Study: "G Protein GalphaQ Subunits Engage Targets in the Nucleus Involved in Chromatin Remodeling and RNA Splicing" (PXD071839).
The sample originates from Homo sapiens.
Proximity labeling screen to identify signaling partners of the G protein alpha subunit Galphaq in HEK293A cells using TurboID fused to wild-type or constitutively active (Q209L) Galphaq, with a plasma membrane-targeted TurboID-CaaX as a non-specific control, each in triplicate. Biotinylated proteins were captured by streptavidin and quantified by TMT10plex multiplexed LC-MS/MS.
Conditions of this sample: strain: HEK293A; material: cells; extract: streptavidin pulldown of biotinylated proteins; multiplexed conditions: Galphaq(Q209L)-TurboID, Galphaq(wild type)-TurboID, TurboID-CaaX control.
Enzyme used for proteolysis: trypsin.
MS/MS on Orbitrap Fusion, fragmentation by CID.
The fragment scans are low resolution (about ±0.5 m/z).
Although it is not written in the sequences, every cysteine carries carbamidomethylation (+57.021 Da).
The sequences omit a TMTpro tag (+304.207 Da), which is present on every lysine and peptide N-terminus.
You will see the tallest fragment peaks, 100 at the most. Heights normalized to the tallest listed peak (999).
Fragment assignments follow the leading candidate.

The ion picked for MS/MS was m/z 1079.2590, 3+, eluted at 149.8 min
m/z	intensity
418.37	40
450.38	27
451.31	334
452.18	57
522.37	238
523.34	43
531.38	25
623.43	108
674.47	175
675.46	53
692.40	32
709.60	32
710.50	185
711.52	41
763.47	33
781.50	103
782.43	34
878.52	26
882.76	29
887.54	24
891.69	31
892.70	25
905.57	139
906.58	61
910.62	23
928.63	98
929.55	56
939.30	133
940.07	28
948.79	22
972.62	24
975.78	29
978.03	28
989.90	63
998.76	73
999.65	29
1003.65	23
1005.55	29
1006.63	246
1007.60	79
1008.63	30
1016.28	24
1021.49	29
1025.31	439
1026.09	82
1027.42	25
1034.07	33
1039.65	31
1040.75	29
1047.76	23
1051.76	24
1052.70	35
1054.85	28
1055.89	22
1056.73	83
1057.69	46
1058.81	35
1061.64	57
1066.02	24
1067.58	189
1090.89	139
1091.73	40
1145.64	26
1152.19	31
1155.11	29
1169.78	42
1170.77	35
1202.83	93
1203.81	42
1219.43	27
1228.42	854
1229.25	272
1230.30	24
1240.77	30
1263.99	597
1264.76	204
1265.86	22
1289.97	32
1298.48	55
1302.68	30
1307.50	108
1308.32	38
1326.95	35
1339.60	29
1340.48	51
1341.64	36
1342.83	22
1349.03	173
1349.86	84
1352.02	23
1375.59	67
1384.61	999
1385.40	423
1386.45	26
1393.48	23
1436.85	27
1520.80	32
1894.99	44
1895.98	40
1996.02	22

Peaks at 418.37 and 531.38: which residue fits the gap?
The separation is 113.01, consistent with leucine or isoleucine (L/I) at residue mass 113.08.

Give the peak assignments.
- b1, 418.37
- y1, 451.31
- y1 iso1, 452.18
- y2, 522.37
- y2 iso1, 523.34
- b2, 531.38
- y3, 623.43
- y4, 710.50
- y4 iso1, 711.52
- y5-H2O, 763.47
- y5, 781.50
- y5 iso1, 782.43
- b5-H2O, 887.54
- b5, 905.57
- b5 iso1, 906.58
- y6-H2O, 910.62
- y6, 928.63
- y6 iso1, 929.55
- b14-H2O++, 939.30
- b15++, 998.76
- b6, 1006.63
- b6 iso1, 1007.60
- b16-H2O++, 1025.31
- b16++, 1034.07
- y7-NH3, 1039.65
- y7, 1056.73
- y7 iso1, 1057.69
- b17++, 1090.89
- y8, 1169.78
- y8 iso1, 1170.77
- b8, 1202.83
- b8 iso1, 1203.81
- b19++, 1228.42
- y9, 1240.77
- b20++, 1263.99
- b21++, 1307.50
- b22-H2O++, 1349.03
- b23-H2O++, 1384.61
- b14, 1894.99
- b14 iso1, 1895.98
- b15, 1996.02

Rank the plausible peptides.
IICTITPVSFDETLTALQFASTAK, 0.99

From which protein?
Centromere-associated protein E (CENPE, Q02224), residues 304 to 327.

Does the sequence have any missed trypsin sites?
No missed sites.